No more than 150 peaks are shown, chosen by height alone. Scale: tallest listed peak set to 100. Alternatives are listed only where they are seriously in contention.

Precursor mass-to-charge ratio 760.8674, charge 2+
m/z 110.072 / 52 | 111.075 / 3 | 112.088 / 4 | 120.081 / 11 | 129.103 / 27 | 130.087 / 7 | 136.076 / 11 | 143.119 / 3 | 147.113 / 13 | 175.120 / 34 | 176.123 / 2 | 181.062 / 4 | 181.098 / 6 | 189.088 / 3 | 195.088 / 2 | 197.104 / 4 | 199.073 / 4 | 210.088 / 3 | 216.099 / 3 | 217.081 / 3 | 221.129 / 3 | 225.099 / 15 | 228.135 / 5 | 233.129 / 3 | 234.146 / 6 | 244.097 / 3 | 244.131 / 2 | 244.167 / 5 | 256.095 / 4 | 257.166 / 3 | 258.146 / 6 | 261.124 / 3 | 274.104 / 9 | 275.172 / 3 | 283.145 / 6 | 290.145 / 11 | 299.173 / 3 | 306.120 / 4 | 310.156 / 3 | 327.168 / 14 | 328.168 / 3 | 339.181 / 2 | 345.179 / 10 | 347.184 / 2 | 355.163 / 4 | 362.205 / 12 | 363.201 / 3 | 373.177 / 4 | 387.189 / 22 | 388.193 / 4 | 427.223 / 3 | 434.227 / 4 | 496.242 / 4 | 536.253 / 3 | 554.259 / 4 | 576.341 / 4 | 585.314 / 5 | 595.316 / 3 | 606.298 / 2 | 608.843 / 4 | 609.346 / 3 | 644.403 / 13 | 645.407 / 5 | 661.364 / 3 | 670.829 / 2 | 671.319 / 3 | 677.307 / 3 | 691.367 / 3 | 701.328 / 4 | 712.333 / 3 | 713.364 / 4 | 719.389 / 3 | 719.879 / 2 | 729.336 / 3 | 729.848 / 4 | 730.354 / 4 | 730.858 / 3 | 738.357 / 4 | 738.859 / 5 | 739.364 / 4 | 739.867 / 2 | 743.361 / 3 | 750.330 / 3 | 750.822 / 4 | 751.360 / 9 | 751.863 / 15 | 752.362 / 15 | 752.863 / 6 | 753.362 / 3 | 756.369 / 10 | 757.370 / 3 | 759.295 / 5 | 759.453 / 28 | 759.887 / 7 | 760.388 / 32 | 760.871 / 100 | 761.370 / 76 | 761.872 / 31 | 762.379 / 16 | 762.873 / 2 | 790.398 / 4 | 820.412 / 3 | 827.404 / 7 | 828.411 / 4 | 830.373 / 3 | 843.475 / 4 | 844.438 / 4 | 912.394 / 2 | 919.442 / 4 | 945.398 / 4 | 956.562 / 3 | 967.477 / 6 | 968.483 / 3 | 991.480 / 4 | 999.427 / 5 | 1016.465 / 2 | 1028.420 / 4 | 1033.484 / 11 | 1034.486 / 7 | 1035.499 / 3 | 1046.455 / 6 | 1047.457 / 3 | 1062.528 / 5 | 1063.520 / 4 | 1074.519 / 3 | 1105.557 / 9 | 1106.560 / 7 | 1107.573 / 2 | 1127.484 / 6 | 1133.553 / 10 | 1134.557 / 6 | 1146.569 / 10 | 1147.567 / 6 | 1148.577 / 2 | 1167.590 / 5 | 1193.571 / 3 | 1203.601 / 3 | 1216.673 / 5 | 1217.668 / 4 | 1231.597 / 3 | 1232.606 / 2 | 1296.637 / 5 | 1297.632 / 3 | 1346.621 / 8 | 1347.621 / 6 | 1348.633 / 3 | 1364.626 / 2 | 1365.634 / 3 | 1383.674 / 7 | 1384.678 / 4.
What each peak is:
110.072 → H immonium
111.075 → H immonium M+1
120.081 → F immonium
129.103 → y1-H2O
130.087 → y1-NH3
147.113 → y1
197.104 → a2
225.099 → b2
258.146 → y2-NH3
275.172 → y2
345.179 → y3-NH3
362.205 → y3
536.253 → b5-H2O
554.259 → b5
576.341 → y5
691.367 → y6
701.328 → b6
751.863 → parent-H2O++
752.362 → parent-H2O++ M+1
752.863 → parent-H2O++ M+2
753.362 → parent-H2O++ M+3
760.871 → parent++
761.370 → parent++ M+1
761.872 → parent++ M+2
762.379 → parent++ M+3
820.412 → y7
830.373 → b7
945.398 → b8
967.477 → y8
968.483 → y8 M+1
1046.455 → b9
1047.457 → b9 M+1
1167.590 → y10
1296.637 → y11
1297.632 → y11 M+1
1383.674 → y12
1384.678 → y12 M+1
Plausible peptides:
  HSESLFEDTISQK (99%)
Modified residues: none; Chemical formula: C65H101N17O25; Explained intensity: 45%; Bonds covered: 11 of 12; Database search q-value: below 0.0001; Neutral mass: 1519.720 Da

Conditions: Proteolytic enzyme: trypsin. Peptide fragmentation: HCD.